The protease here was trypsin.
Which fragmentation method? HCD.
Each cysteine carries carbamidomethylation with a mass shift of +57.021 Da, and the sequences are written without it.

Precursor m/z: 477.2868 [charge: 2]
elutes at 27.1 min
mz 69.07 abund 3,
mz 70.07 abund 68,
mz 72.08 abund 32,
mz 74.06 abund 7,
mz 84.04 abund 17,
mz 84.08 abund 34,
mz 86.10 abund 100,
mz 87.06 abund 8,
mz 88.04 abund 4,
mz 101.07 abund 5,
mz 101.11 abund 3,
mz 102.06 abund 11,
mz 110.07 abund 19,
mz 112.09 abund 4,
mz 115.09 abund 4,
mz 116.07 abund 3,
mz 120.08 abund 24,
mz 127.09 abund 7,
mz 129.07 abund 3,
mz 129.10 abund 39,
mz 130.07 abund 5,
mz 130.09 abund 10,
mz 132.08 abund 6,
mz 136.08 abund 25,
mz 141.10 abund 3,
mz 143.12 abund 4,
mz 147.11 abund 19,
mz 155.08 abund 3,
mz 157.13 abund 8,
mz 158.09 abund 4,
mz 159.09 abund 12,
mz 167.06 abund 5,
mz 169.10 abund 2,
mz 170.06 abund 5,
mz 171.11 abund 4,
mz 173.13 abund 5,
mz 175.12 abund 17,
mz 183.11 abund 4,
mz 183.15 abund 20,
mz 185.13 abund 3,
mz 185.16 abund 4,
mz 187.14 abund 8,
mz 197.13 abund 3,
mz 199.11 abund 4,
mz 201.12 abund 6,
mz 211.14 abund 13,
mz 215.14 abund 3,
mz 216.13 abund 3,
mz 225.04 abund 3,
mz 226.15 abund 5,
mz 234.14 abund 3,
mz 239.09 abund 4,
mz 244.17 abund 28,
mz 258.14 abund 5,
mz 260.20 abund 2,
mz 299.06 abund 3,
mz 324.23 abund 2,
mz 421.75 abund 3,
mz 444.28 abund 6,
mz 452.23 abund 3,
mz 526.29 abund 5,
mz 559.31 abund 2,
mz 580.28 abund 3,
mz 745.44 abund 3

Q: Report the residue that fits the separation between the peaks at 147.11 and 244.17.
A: Subtraction gives 97.06, which matches the residue mass of proline (P) (97.05).

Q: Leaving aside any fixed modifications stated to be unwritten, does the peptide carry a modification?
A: No, none.

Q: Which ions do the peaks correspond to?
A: y1+ 147.11 | y2+ 244.17 | y5+ 559.31 | b2+ 185.13 | y1-H2O+ 129.10 | y1-NH3+ 130.09 | y2-H2O+ 226.15 | a2+ 157.13 | int PIL 324.23 | int PILSD 526.29 | imm. P 70.07 | imm. K-NH3 84.08 | imm. L/I 86.10 | imm. D 88.04 | imm. K 101.11

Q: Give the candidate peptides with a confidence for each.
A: LAPILSDPK 90%

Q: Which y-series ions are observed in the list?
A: y1, y2 and y5.

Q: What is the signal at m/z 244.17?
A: The signal at m/z 244.17 corresponds to y2+, namely the last 2 residues (PK), charge 1+.